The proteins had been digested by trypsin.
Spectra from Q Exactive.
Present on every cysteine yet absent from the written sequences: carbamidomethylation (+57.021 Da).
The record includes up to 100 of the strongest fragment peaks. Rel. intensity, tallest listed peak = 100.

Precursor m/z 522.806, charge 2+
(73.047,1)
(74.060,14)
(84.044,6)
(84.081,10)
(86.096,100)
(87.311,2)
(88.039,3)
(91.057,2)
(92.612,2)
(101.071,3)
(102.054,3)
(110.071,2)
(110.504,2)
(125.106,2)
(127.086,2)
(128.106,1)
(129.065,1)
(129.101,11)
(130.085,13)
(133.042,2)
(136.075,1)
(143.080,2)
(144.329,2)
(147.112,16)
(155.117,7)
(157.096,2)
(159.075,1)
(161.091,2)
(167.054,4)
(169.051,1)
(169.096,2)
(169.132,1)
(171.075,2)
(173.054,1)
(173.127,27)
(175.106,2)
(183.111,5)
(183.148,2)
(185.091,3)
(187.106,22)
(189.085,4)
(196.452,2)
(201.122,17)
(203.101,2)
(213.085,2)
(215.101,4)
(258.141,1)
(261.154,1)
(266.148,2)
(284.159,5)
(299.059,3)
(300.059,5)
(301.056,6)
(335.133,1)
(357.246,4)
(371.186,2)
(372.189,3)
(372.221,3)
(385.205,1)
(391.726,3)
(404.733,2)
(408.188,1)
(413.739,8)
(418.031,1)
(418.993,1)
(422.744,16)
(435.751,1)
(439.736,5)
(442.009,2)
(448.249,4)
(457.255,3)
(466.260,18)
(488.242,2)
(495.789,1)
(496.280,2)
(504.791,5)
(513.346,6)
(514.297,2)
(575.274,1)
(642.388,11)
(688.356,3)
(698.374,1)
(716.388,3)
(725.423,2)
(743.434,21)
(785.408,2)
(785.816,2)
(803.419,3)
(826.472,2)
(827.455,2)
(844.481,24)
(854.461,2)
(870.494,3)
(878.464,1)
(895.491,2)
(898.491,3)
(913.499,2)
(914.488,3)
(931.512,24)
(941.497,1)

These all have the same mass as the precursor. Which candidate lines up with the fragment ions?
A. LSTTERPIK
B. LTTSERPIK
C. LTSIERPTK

A (LSTTERPIK). Count of matched b and y ions: 14 for A, 9 for B and 6 for C.

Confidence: 99%
Peak identities: 147.112 [y1]; 357.246 [y3]; 513.346 [y4]; 642.388 [y5]; 743.434 [y6]; 372.221 [y6^2+]; 844.481 [y7]; 422.744 [y7^2+]; 931.512 [y8]; 466.260 [y8^2+]; 201.122 [b2]; 688.356 [b6]; 785.408 [b7]; 898.491 [b8]; 129.101 [y1-H2O]; 130.085 [y1-NH3]; 725.423 [y6-H2O]; 826.472 [y7-H2O]; 827.455 [y7-NH3]; 413.739 [y7-H2O^2+]; 913.499 [y8-H2O]; 914.488 [y8-NH3]; 457.255 [y8-H2O^2+]; 183.111 [b2-H2O]; 284.159 [b3-H2O]; 385.205 [b4-H2O]; 173.127 [a2]; 870.494 [a8]; 161.091 [internal ST-CO]; 171.075 [internal ST-H2O]; 175.106 [internal TT-CO]; 185.091 [internal TT-H2O]; 189.085 [internal ST]; 203.101 [internal TT]; 488.242 [internal TTER]; 496.280 [internal ERPI]; 74.060 [imm T]; 84.044 [imm E-H2O]; 84.081 [imm K-NH3]; 86.096 [imm L/I]; 102.054 [imm E]